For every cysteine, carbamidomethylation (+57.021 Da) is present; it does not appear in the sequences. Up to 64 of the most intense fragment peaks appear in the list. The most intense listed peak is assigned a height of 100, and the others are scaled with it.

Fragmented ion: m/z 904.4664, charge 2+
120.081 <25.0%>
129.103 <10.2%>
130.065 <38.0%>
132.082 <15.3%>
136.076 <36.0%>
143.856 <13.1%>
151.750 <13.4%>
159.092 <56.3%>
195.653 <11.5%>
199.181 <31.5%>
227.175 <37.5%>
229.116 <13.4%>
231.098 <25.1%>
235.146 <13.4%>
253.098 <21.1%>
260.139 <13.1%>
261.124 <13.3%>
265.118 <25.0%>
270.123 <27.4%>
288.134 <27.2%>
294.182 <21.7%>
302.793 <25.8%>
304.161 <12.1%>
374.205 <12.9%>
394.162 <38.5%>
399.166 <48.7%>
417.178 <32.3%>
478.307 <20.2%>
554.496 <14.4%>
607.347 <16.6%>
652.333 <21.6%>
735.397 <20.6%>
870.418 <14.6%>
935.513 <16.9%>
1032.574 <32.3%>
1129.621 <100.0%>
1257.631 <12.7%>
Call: WTEYVPPGLLEQFTK [90%]
Modified residues: none
Chemical formula: C87H126N18O24
Theoretical neutral mass: 1806.9192 Da
Precursor error: -0.5 ppm
Bond coverage: 6 of 14
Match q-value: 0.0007
Organism: Proteus mirabilis
Measured neutral mass: 1806.918 Da
Termini: one end was not made by the enzyme
What each peak is:
F immonium: 120.081
y(1)-H2O: 129.103
Y immonium: 136.076
W immonium: 159.092
int LL-CO: 199.181
int LL: 227.175
int TE: 231.098
a(2): 260.139
b(2)-H2O: 270.123
b(2): 288.134
int VPP: 294.182
int TEY: 394.162
b(3)-H2O: 399.166
b(3): 417.178
int PPGLLE: 607.347
y(5): 652.333
y(8): 935.513
y(9): 1032.574
y(10): 1129.621

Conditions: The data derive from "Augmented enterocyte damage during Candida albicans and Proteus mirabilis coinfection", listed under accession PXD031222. Organisms in this study: Candida albicans and Proteus mirabilis HI4320. Digestion: trypsin. Data acquired on Q Exactive HF.